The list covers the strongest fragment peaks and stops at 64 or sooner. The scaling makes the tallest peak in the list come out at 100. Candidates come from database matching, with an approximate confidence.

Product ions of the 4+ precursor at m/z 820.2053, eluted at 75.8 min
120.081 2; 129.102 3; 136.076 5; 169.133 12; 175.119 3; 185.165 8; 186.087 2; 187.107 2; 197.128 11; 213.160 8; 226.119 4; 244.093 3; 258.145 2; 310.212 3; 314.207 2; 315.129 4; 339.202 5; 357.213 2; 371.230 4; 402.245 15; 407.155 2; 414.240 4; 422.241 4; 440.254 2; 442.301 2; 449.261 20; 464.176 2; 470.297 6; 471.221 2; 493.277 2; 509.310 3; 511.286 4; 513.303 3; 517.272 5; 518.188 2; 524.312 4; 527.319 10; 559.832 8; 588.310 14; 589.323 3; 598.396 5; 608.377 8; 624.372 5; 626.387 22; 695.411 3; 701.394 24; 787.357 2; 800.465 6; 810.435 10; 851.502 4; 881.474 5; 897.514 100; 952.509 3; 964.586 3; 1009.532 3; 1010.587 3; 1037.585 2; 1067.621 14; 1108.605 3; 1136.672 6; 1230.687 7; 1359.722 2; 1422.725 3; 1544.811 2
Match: IVTGVGVPQITAIADAAGVANEYGIPVIADGGIR
Match confidence: secure, 99%
Next best: n/a
Mods: none
Elemental formula: C146H241N39O46
Theoretical neutral mass: 3276.7718 Da
Cleavages seen: 20 of 33
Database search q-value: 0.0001
Protein match: Inosine-5'-monophosphate dehydrogenase (guaB, Q9KTW3)
Residues: 311-344
Species: Vibrio cholerae
Stretches of unproven order: I1-V2, P8-Q9, T11-A12, I13-V19, A20-N21, G24-I25, G31-I33
Peak annotations: {"immonium Y": 136.08, "int VP-CO": 169.13, "y1": 175.12, "a2": 185.17, "int AN": 186.09, "int VP": 197.13, "b2": 213.16, "int PQ": 226.12, "int NE": 244.09, "int VTG": 258.15, "int IPV": 310.21, "b3": 314.21, "int ANE": 315.13, "int PQI": 339.20, "int VTGV": 357.21, "b4": 371.23, "y4": 402.25, "int NEY": 407.16, "y9-H2O^2": 440.25, "a5": 442.30, "y9^2": 449.26, "int NEYG": 464.18, "b5": 470.30, "b6-H2O": 509.31, "int PQITA": 511.29, "y5": 517.27, "b6": 527.32, "y6": 588.31, "a7": 598.40, "b7-H2O": 608.38, "int PQITAI": 624.37, "b7": 626.39, "y7": 701.39, "y8": 800.47, "b9": 851.50, "y9": 897.51, "b10": 964.59, "y11": 1067.62, "b12": 1136.67, "y12": 1230.69, "y13": 1359.72, "y15": 1544.81}

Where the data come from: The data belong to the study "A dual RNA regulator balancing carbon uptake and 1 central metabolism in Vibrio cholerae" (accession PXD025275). In terms of species, the sample is from Vibrio cholerae O1 biovar El Tor str. N16961. Sample conditions: material: cell lysate immunoprecipitate; genotype: wild type with empty vector control; treatment: anti-FLAG pull-down; medium: LB; time: mid-log phase. Digestion protease: trypsin. Instrument used: Q Exactive Plus. Fragmentation used: HCD.